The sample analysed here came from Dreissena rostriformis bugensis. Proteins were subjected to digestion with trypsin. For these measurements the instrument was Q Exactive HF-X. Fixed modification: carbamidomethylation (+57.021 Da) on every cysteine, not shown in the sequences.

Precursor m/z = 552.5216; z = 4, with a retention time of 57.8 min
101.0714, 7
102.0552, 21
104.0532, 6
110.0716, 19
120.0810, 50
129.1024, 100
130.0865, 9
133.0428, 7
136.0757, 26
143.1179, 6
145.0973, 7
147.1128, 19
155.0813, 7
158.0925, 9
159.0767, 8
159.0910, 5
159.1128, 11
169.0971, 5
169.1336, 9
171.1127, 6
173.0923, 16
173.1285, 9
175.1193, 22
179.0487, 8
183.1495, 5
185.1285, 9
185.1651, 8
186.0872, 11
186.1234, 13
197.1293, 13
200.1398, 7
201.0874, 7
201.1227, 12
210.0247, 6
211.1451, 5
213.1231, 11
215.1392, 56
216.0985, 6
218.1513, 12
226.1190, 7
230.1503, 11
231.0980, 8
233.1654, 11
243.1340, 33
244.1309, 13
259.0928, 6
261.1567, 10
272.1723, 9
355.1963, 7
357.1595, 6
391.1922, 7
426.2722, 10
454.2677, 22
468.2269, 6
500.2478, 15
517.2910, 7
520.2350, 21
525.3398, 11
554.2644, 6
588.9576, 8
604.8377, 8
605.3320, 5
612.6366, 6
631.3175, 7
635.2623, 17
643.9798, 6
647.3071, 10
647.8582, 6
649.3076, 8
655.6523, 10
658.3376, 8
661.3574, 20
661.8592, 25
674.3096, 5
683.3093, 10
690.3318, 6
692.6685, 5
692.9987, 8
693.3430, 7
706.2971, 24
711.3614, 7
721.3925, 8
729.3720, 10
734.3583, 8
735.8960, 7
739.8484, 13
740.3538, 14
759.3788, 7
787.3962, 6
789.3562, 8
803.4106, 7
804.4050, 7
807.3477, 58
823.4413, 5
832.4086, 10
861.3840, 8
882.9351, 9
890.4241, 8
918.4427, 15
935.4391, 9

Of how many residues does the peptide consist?
20 residues in total.

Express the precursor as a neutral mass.
The value is 2206.057 Da, the product of (m/z − 1.00728) and 4.

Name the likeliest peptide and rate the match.
LEEATGKLEEATKTADESER, 0.99

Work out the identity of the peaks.
immonium E = 102.0552, y1-NH3 = 158.0925, y1 = 175.1193, a2 = 215.1392, b2 = 243.1340, y3 = 391.1922, y8++ = 468.2269, y4 = 520.2350, y10++ = 554.2644, y16+++ = 588.9576, y17+++ = 612.6366, y5 = 635.2623, y18+++ = 655.6523, y12-H2O++ = 674.3096, y12++ = 683.3093, y6 = 706.2971, b7-H2O = 711.3614, b7 = 729.3720, y13++ = 739.8484, y13++ isotope = 740.3538, y7 = 807.3477, y15++ = 832.4086, y16++ = 882.9351, y17++ = 918.4427, y8 = 935.4391

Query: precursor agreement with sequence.
The theoretical value, m/z 552.5223, yields a relative error of -1.3 ppm.